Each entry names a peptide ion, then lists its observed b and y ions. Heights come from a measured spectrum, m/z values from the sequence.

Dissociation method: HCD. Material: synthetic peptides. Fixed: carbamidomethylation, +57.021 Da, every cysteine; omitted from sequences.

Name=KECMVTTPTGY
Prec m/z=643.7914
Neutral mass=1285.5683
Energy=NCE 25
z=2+
# m/z height Annotation
182.0812 213 y1
239.1026 346 y2
258.1448 13 b2
340.1503 62 y3
418.1755 22 b3
437.2031 999 y4
524.7437 33 b9++
538.2507 212 y5
549.2159 76 b4
553.2545 33 b10++
639.2985 115 y6
648.2844 308 b5
738.3668 32 y7
749.3320 190 b6
850.3798 727 b7
947.4325 12 b8
1029.4380 12 y9
1048.4802 222 b9
1105.5016 138 b10
//

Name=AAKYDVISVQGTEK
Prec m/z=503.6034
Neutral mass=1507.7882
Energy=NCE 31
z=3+
# m/z height Annotation
143.0815 18 b2
147.1128 68 y1
271.1765 21 b3
275.1370 12 b5++
276.1554 38 y2
281.6452 19 y5++
324.6712 15 b6++
331.1794 25 y6++
374.6954 17 y7++
377.2031 50 y3
424.7292 26 b8++
431.2375 14 y8++
434.2245 274 y4
549.2667 181 b5
562.2831 332 y5
617.3273 13 b12++
648.3351 802 b6
661.3515 211 y6
683.8643 11 y12++
719.3828 8 y13++
748.3835 999 y7
761.4192 84 b7
848.4512 46 b8
861.4677 75 y8
//

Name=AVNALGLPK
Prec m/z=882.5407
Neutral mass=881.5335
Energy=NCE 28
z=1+
# m/z height Annotation
147.1128 29 y1
171.1128 14 b2
244.1656 517 y2
285.1557 186 b3
356.1928 596 b4
357.2496 216 y3
414.2711 551 y4
469.2769 279 b5
526.2984 999 b6
527.3552 210 y5
598.3923 104 y6
639.3824 667 b7
712.4352 142 y7
736.4352 22 b8
811.5036 14 y8
//

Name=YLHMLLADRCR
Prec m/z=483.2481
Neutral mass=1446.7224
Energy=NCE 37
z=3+
# m/z height Annotation
175.1190 183 y1
246.1290 283 y3++
277.1547 107 b2
335.1496 126 y2
395.7031 160 y6++
414.2136 97 b3
452.2451 475 y7++
491.2507 112 y3
517.7653 999 y8++
586.2948 614 y9++
642.8368 35 y10++
//

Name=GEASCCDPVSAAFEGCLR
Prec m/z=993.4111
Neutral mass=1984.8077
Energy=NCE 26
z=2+
# m/z height Annotation
175.1190 107 y1
187.0713 30 b2
258.1085 41 b3
288.2030 28 y2
345.1405 42 b4
448.2337 35 y3
505.1711 79 b5
505.2551 373 y4
634.2977 300 y5
665.2018 55 b6
741.3292 38 y13++
780.2287 489 b7
781.3661 384 y6
821.3445 117 y14++
852.4033 616 y7
864.8605 169 y15++
900.3791 165 y16++
923.4404 352 y8
976.3499 282 b9
1010.4724 858 y9
1063.3820 47 b10
1109.5408 121 y10
1134.4191 136 b11
1205.4562 129 b12
1206.5936 999 y11
1321.6205 308 y12
1481.6511 236 y13
1641.6818 32 y14
//

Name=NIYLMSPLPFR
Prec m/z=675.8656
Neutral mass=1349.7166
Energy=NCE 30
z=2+
# m/z height Annotation
175.1190 29 y1
228.1343 517 b2
315.1921 8 y5++
322.1874 5 y2
391.1976 504 b3
419.2401 128 y3
504.2816 109 b4
532.3242 17 y4
562.3021 5 y9++
629.3770 398 y5
635.3221 20 b5
716.4090 595 y6
722.3542 24 b6
847.4495 804 y7
960.5335 563 y8
1123.5969 999 y9
//

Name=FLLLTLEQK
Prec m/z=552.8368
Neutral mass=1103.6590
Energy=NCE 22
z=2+
# m/z height Annotation
147.1128 35 y1
261.1598 944 b2
275.1714 41 y2
374.2438 378 b3
404.2140 67 y3
422.7606 146 y7++
479.3026 25 y8++
487.3279 110 b4
517.2980 114 y4
588.3755 43 b5
618.3457 423 y5
701.4596 17 b6
731.4298 511 y6
830.5022 12 b7
844.5139 999 y7
957.5979 56 y8
//

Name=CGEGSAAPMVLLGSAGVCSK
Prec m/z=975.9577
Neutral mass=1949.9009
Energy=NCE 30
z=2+
# m/z height Annotation
147.1128 53 y1
218.0594 24 b2
234.1448 60 y2
347.1020 80 b3
394.1755 202 y3
404.1234 82 b4
493.2439 44 y4
550.2654 188 y5
562.1926 54 b6
621.3025 112 y6
633.2297 96 b7
659.8465 53 y13++
708.3345 110 y7
765.3560 492 y8
861.3229 45 b9
878.4400 294 y9
960.3914 24 b10
991.5241 309 y10
1090.5925 135 y11
1221.6329 65 y12
1318.6858 999 y13
1389.7229 158 y14
//

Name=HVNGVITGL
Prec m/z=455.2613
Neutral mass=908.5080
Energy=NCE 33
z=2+
# m/z height Annotation
132.1019 619 y1
189.1234 622 y2
237.1346 262 b2
290.1711 128 y3
361.2032 82 b7++
408.1990 296 b4
507.2674 999 b5
620.3515 234 b6
//

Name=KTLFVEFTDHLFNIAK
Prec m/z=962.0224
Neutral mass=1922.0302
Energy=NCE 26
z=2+
# m/z height Annotation
218.1499 309 y2
589.3708 364 b5
718.4134 239 b6
796.9090 308 b13++
842.4883 361 y7
853.4510 772 b14++
888.9696 999 b15++
897.9749 244 y15++
957.5153 294 y8
1205.6313 680 y10
1334.6740 770 y11
1433.7423 352 y12
//